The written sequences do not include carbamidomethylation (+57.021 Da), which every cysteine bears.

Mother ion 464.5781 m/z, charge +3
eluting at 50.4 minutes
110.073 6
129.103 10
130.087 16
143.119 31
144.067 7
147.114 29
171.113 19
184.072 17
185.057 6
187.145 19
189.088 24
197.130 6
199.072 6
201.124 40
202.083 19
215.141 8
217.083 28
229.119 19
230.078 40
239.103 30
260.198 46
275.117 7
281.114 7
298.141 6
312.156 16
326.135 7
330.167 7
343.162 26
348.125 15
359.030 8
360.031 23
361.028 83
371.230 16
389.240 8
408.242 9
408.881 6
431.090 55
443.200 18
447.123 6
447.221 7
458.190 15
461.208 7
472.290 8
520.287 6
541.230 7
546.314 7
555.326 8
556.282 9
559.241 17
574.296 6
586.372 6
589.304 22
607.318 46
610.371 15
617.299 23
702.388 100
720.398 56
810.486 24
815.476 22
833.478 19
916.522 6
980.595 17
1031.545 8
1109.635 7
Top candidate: NDLDTLLSMEIK
Chance of being right: 99%
PTMs: none
Calculated mass: 1390.7014 Da
Error: +8.0 ppm
Share of listed intensity explained: 61%
Bond coverage: 10 of 11
Assignments: 702.388 -> y6-H2O | 720.398 -> y6 | 260.198 -> y2 | 607.318 -> y5 | 230.078 -> b2 | 201.124 -> int. LS | 147.114 -> y1 | 217.083 -> int. DT | 343.162 -> b3 | 189.088 -> int. DT-CO | 815.476 -> y7-H2O | 589.304 -> y5-H2O | 229.119 -> int. DL | 187.145 -> int. TL-CO | 202.083 -> a2 | 833.478 -> y7 | 559.241 -> b5 | 312.156 -> int. LDT-H2O | 371.230 -> y3-H2O | 130.087 -> y1-NH3 | 458.190 -> b4 | 348.125 -> int. SME | 129.103 -> y1-H2O | 408.242 -> y7-H2O++ | 215.141 -> int. TL | 389.240 -> y3 | 1031.545 -> y9-H2O | 330.167 -> int. LDT | 326.135 -> b3-NH3 | 541.230 -> b5-H2O | 461.208 -> int. LSME | 916.522 -> y8-H2O | 199.072 -> int. DT-H2O | 520.287 -> y4 | 197.130 -> int. TL-H2O

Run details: organism=Homo sapiens. Protease for the digest: trypsin. Ions fragmented via HCD.